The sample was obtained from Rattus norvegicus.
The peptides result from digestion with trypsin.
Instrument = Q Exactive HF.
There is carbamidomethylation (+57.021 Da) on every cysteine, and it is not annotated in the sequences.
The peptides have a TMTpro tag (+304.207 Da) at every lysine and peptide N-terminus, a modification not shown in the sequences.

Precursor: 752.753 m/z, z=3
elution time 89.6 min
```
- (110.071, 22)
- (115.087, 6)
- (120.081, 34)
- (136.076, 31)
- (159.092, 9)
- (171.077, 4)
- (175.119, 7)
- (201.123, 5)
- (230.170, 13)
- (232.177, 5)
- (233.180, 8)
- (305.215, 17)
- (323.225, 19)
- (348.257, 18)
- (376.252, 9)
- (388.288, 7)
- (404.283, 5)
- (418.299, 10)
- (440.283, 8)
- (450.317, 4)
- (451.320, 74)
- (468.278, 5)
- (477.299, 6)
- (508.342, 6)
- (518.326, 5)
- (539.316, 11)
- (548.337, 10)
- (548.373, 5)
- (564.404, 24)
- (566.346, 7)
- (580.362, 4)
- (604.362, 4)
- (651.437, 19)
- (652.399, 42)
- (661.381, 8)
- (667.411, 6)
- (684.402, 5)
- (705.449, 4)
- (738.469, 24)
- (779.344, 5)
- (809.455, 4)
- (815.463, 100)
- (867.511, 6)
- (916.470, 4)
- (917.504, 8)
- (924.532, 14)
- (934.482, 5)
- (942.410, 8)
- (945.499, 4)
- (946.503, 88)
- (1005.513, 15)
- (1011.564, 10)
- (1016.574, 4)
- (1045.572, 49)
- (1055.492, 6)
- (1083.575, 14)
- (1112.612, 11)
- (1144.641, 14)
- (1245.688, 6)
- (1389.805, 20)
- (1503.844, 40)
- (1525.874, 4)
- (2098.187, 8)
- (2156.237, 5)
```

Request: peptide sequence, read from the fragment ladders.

Charge 3+ and m/z 752.753 put the neutral mass of the precursor at 2255.237 Da.

The y ladder begins at 19.018 (water plus a proton) and is read from the C-terminus:
y1 451.320: +432.302 = K(+304.21)
y2 564.404: +113.084 = L/I
y3 651.437: +87.033 = S
y4 738.469: +87.032 = S
y5 867.511: +129.042 = E
y6 924.532: +57.021 = G
y7 1011.564: +87.032 = S
y8 1112.612: +101.048 = T
Subtract the last y ion from the whole peptide (MH+): 1143.63 = a gap (residues unknown)

b ladder, starting at 1.007 for a proton, read from the N-terminus:
b1 468.278: +467.271 = Y with the terminal +304.21
b2 539.316: +71.038 = A
b3 652.399: +113.083 = L/I
b4 815.463: +163.064 = Y
b5 946.503: +131.040 = M
b6 1045.572: +99.069 = V
b7 1144.641: +99.069 = V
b8 1245.688: +101.047 = T

The matched peptide is YAIYMVVTSGESSIK, calculated mass 2255.237 Da. The ladders do not distinguish L from I.

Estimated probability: 99%
Ions assigned: y(1) at 451.320, y(2) at 564.404, y(3) at 651.437, y(4) at 738.469, y(5) at 867.511, y(6) at 924.532, y(7) at 1011.564, y(8) at 1112.612, b(1) at 468.278, b(2) at 539.316, b(3) at 652.399, b(4) at 815.463, b(5) at 946.503, b(6) at 1045.572, b(7) at 1144.641, b(8) at 1245.688, a(1) at 440.283, VT internal at 201.123, Imm-Y at 136.076, cleaved tag at 305.215